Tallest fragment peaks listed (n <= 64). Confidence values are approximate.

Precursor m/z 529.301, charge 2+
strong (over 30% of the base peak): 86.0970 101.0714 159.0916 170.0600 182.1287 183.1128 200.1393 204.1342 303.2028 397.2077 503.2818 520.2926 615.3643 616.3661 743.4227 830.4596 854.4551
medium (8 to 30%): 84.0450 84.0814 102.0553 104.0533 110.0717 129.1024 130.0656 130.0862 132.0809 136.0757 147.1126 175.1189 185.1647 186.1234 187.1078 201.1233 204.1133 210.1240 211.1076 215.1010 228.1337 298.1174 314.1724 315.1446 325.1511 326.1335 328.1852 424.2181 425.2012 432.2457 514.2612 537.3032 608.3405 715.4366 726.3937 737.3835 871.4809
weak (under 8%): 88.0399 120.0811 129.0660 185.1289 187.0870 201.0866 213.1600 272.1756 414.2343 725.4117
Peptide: QVDVLAEVGK - probable, 90%
Modified residues: none | Elemental formula: C46H80N12O16 | Share of listed intensity explained: 62% | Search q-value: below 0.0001 | Protein match: SPFH domain, Band 7 family protein (Pden_0057, A1AY30) | Protein positions: 258-267 | Order not shown by the fragments: Q1-V2
Fragment matches: y1 147.1126 | y2 204.1342 | y3 303.2028 | y4 432.2457 | y5 503.2818 | y6 616.3661 | y7 715.4366 | y8 830.4596 | b2 228.1337 | b8 854.4551 | y1-H2O 129.1024 | y1-NH3 130.0862 | y2-H2O 186.1234 | y2-NH3 187.1078 | y4-H2O 414.2343 | b2-H2O 210.1240 | b2-NH3 211.1076 | b3-H2O 325.1511 | b3-NH3 326.1335 | b4-H2O 424.2181 | b4-NH3 425.2012 | b5-H2O 537.3032 | b6-H2O 608.3405 | b7-H2O 737.3835 | a1 101.0714 | a2 200.1393 | precursor-H2O++ 520.2926 | int. LA 185.1289 | int. VL-CO 185.1647 | int. AE 201.0866 | int. VL 213.1600 | int. VD 215.1010 | int. VDV 314.1724 | int. DVL 328.1852 | immonium E-H2O 84.0450 | immonium K-NH3 84.0814 | immonium L/I 86.0970 | immonium D 88.0399 | immonium E 102.0553

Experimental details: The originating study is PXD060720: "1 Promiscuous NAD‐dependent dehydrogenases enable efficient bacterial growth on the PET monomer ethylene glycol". Material from Paracoccus denitrificans SD1 was analysed. Experimental condition: material: cells. Proteolytic enzyme: trypsin. Acquisition: HCD on Orbitrap Exploris 480.